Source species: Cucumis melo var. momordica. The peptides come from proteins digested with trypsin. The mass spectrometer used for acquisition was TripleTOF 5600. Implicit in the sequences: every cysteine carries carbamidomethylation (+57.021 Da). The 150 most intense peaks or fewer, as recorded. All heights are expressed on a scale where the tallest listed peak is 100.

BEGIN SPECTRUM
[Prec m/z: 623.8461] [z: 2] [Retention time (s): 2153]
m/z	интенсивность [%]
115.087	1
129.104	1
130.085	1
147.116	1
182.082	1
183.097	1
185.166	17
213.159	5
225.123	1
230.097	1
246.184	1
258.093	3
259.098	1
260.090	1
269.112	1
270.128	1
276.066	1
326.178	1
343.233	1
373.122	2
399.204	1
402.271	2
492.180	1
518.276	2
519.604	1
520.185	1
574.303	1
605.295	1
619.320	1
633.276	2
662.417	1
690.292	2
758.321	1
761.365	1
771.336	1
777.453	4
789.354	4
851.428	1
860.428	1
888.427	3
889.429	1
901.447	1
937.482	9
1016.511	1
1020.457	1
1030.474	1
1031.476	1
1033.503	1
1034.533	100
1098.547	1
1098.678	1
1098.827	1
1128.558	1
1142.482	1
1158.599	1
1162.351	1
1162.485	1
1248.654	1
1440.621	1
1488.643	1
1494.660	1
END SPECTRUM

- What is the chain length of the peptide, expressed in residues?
  11 amino acid residues.

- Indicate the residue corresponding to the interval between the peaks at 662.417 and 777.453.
  The residue matching the gap of 115.036 is aspartate (D), residue mass 115.027.

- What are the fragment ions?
  1034.533	y9
185.166	a2
937.482	y8
213.159	b2
777.453	y7
690.292	internal PCDFIG
402.271	y4
662.417	y6
574.303	y10^2
147.116	y1
246.184	y2
520.185	internal PCDF
130.085	y1-NH3
1016.511	y9-H2O
276.066	internal CD

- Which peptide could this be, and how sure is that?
  VIPCDFIGVVK
Estimated confidence: firm, 99%

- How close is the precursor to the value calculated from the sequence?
  The error is -1.2 ppm, given a calculated m/z of 623.8468.